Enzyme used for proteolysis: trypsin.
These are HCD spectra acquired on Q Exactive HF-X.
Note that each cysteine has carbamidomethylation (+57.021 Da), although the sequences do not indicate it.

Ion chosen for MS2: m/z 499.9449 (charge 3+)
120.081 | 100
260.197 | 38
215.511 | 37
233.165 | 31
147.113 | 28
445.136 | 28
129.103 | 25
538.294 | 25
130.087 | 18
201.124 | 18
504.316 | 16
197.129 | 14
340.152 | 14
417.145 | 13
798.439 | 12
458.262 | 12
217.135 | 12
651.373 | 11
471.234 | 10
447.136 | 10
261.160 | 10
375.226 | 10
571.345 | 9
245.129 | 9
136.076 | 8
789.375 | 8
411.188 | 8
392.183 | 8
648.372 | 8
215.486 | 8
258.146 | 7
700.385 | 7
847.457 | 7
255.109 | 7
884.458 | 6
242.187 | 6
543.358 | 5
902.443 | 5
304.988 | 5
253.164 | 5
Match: KETVLEFLYDLK
Posterior probability: 0.99
Modified residues: none; Chemical formula: C71H112N14O21; Precursor mass error: +0.1 ppm; Intensity explained: 63%; Backbone bonds with an ion: 9 of 11; Measured neutral mass: 1496.813 Da
Ion assignments: 120.081 = imm F, 260.197 = y2, 233.165 = int. FL-CO, 147.113 = y1, 129.103 = y1-H2O, 538.294 = y4, 130.087 = y1-NH3, 201.124 = int. TV, 798.439 = y6, 458.262 = b4, 651.373 = y5, 261.160 = int. FL, 375.226 = y3, 571.345 = b5, 136.076 = imm Y, 392.183 = int. LYD, 258.146 = b2, 700.385 = b6, 847.457 = b7, 242.187 = y2-H2O